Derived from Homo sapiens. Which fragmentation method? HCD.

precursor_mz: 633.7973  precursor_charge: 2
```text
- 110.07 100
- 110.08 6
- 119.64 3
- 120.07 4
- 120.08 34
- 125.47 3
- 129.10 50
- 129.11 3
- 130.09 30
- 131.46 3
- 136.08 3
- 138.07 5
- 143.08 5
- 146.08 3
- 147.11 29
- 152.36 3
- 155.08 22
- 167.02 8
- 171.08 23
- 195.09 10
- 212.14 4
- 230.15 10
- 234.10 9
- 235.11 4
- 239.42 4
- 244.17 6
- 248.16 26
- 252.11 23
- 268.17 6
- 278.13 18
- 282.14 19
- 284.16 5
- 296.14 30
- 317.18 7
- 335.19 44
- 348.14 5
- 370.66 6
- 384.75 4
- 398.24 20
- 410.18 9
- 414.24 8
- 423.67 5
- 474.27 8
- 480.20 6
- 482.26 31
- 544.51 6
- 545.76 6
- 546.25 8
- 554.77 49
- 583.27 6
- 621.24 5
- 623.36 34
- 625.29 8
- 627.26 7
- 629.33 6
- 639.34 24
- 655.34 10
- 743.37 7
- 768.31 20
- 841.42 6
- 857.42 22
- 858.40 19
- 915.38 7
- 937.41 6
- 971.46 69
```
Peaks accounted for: 147.11 = y1 +K; 248.16 = y2 +T; 335.19 = y3 +S; 482.26 = y4 +F; 629.33 = y5 +F; 743.37 = y6 +N; 857.42 = y7 +N; 971.46 = y8 +N; 554.77 = y9^2+ +H; 583.27 = y10^2+ +G; 296.14 = b3 +TGH; 410.18 = b4 +N; 129.10 = y1-H2O; 130.09 = y1-NH3; 230.15 = y2-H2O; 317.18 = y3-H2O; 545.76 = y9-H2O^2+; 546.25 = y9-NH3^2+; 278.13 = b3-H2O; 621.24 = b6-NH3; 768.31 = b7-NH3; 915.38 = b8-NH3; 625.29 = prec-NH3^2+; 195.09 = int GH; 235.11 = int FS; 252.11 = int HN; 480.20 = int HNNN; 110.07 = immonium H; 120.08 = immonium F
Assignment: TGHNNNFFSTK
Conf.: firm, 99%
Next best: n/a
Monoisotopic mass: 1265.5789 Da
Share of listed intensity explained: 68%
Neutral mass: 1265.580 Da